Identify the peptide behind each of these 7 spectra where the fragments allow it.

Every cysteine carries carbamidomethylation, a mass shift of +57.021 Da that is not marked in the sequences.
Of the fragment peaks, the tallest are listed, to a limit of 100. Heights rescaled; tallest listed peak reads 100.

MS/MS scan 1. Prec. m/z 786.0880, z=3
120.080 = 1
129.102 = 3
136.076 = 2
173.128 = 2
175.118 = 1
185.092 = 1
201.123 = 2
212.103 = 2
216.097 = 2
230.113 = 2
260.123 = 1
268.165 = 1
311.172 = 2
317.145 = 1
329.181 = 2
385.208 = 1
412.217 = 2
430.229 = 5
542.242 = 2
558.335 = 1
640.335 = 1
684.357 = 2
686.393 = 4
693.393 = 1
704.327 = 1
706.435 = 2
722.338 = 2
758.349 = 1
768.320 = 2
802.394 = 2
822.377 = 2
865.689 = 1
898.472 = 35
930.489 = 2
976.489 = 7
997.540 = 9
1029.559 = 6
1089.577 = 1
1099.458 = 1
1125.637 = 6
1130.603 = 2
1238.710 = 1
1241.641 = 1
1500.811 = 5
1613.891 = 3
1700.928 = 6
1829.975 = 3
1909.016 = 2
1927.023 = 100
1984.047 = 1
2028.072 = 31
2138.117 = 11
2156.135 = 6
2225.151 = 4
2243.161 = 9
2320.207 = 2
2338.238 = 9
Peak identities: 175.118 = y1+; 558.335 = y6+; 686.393 = y7+; 898.472 = y9+; 997.540 = y10+; 1125.637 = y11+; 1238.710 = y12+; 693.393 = y13++; 1500.811 = y14+; 1613.891 = y15+; 1700.928 = y16+; 1829.975 = y17+; 1927.023 = y18+; 2028.072 = y19+; 2156.135 = y20+; 2243.161 = y21+; 201.123 = b2+; 329.181 = b3+; 430.229 = b4+; 1909.016 = y18-H2O+; 2138.117 = y20-H2O+; 2225.151 = y21-H2O+; 311.172 = b3-H2O+; 412.217 = b4-H2O+; 173.128 = a2+; 212.103 = int. QT-H2O; 216.097 = int. SQ; 230.113 = int. QT; 317.145 = int. SQT; 542.242 = int. PESLD; 120.080 = Imm-F
Leading candidate: LSQTPESLDFLKVPDQGVAGVR
Confidence: near certain, 99%
Chemical formula: C104H170N28O34 | Intensity explained: 81% | Precursor neutral mass: 2355.242 Da

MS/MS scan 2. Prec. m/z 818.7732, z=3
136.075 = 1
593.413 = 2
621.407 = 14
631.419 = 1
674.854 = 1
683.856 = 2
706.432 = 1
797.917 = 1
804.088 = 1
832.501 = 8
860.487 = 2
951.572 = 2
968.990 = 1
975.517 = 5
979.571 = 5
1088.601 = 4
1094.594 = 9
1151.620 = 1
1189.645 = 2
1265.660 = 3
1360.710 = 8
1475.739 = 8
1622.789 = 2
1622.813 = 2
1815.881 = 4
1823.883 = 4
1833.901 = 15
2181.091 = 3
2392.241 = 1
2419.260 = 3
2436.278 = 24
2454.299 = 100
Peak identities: 979.571 = y8+; 1094.594 = y9+; 1088.601 = y19++; 1360.710 = b12+; 1475.739 = b13+; 1189.645 = y10-H2O+; 136.075 = Imm-Y
Leading candidate: DYQALMNVKLALDVEIATYRK
Confidence: toss-up, 60%
Precursor neutral mass: 2453.298 Da

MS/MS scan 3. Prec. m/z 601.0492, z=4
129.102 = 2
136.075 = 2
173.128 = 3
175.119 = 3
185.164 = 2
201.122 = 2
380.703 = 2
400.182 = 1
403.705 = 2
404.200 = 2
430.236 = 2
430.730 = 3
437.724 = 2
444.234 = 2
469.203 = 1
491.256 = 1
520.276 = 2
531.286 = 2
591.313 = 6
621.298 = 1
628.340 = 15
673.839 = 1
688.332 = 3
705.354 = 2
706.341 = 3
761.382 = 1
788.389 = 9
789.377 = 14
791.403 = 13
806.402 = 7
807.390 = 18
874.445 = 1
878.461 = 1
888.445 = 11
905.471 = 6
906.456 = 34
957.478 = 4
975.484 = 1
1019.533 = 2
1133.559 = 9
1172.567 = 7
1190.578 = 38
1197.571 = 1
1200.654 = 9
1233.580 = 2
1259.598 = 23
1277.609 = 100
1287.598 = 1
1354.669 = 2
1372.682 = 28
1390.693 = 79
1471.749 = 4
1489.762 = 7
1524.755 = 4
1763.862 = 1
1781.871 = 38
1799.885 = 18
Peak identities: 175.119 = y1+; 520.276 = b4+; 591.313 = b5+; 705.354 = b6+; 806.402 = b7+; 403.705 = b7++; 905.471 = b8+; 688.332 = b6-NH3+; 788.389 = b7-H2O+; 789.377 = b7-NH3+; 888.445 = b8-NH3+; 444.234 = b8-H2O++; 136.075 = Imm-Y
Leading candidate: KDLYANTVLSGGTTMYPDIADR
Confidence: very likely, 90%
Chemical formula: C104H165N27O36S | Intensity explained: 12% | Precursor neutral mass: 2400.168 Da

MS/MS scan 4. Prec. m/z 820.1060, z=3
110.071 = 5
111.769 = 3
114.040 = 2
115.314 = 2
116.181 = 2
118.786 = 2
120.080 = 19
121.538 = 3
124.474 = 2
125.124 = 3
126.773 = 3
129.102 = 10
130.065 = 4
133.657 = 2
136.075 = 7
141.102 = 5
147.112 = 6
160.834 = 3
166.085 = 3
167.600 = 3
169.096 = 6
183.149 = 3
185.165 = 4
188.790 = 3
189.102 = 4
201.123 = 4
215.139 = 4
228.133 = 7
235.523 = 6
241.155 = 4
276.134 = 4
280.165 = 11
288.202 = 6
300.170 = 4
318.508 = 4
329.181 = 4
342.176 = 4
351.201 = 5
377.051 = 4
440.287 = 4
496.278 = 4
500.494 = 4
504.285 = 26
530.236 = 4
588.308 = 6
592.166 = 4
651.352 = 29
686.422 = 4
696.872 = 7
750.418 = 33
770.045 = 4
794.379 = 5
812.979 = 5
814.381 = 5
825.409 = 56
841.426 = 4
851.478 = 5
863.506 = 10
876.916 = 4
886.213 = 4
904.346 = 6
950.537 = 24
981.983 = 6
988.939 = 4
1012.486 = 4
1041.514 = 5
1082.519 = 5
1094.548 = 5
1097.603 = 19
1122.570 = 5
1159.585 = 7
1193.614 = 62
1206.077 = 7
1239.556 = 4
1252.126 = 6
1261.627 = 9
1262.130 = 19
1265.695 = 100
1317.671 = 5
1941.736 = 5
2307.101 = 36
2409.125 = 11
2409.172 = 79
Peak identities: 147.112 = y1+; 504.285 = y4+; 651.352 = y5+; 750.418 = y6+; 863.506 = y7+; 950.537 = y8+; 1097.603 = y9+; 1265.695 = y11+; 825.409 = b9+; 1122.570 = b12+; 1193.614 = b13+; 440.287 = y4-CH4SO+; 686.422 = y6-CH4SO+; 588.308 = b13-H2O++; 129.102 = a2+; 141.102 = int. AP-CO; 169.096 = int. AP; 201.123 = int. LS; 120.080 = Imm-F
Leading candidate: VGKGEPDAAPLSAPAFSLVFPM(+15.99)LK
Confidence: very likely, 90%
Chemical formula: C114H180N26O32S | Intensity explained: 51% | Precursor neutral mass: 2457.296 Da

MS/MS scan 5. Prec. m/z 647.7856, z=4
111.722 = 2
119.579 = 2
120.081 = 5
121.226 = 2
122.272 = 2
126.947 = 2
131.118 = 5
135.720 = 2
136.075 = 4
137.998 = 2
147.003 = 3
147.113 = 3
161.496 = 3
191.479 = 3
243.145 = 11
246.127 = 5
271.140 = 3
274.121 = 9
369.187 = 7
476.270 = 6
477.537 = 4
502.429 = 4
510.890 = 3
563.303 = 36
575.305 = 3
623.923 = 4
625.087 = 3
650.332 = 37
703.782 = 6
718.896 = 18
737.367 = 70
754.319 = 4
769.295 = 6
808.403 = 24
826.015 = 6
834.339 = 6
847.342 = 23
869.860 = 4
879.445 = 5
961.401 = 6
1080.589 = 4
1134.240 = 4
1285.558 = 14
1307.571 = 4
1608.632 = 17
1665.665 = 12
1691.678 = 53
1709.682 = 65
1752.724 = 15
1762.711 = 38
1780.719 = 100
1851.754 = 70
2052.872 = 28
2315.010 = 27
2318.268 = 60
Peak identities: 147.113 = y1+; 476.270 = y4+; 563.303 = y5+; 650.332 = y6+; 737.367 = y7+; 369.187 = y7++; 808.403 = y8+; 879.445 = y9+; 2315.010 = y21+; 274.121 = b2+; 1608.632 = b13+; 1709.682 = b14+; 1780.719 = b15+; 1851.754 = b16+; 1691.678 = b14-H2O+; 1762.711 = b15-H2O+; 246.127 = a2+; 1752.724 = a15+; 120.081 = Imm-F; 136.075 = Imm-Y
Leading candidate: LCY(+79.97)VALGFEQEM(+15.99)ATAASSSSLEK
Confidence: very likely, 85%
Chemical formula: C107H171N26O42PS2 | Intensity explained: 69% | Precursor neutral mass: 2587.113 Da

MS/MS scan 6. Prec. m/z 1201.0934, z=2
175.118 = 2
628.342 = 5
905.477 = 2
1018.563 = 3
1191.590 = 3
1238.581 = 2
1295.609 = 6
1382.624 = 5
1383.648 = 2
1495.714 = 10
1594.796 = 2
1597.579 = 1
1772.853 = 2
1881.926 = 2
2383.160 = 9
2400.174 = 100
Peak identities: 175.118 = y1+; 1383.648 = y13+; 1881.926 = y18+; 905.477 = b8+; 1018.563 = b9+
Leading candidate: KDLYANTVLSGGTTMYPDIADR
Confidence: toss-up, 60%
Precursor neutral mass: 2400.172 Da

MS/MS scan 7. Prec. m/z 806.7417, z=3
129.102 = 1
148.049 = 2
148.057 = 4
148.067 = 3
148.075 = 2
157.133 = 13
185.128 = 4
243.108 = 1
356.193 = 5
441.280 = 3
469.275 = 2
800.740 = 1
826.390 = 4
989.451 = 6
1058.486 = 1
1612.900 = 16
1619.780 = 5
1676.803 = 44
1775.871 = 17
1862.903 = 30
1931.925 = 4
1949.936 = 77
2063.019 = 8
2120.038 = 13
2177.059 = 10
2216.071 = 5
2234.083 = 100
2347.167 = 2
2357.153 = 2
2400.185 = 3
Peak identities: 826.390 = y8+; 989.451 = y9+; 1619.780 = y16+; 1676.803 = y17+; 1775.871 = y18+; 1862.903 = y19+; 1949.936 = y20+; 2063.019 = y21+; 2120.038 = y22+; 2177.059 = y23+; 2234.083 = y24+; 2347.167 = y25+; 185.128 = b2+; 356.193 = b5+; 469.275 = b6+; 1931.925 = y20-H2O+; 2216.071 = y24-H2O+; 157.133 = a2+; 441.280 = a6+; 800.740 = precursor-H2O+++
Leading candidate: AIGGGLSSVGGGSSTIKYTTTSSSSR
Confidence: very likely, 90%
Chemical formula: C99H168N30O40 | Intensity explained: 91% | Precursor neutral mass: 2417.203 Da

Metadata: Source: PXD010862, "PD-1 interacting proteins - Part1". Sampled organism(s): Mus musculus. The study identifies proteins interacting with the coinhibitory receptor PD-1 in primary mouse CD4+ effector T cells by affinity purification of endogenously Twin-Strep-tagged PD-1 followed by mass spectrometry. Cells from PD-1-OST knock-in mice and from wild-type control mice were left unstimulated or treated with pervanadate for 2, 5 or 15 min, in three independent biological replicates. Digestion of the proteins employed trypsin. What were the spectra measured on? Orbitrap Fusion Lumos. These are deconvoluted peaks, so an ion of higher charge, the precursor included, can appear at its 1+ m/z.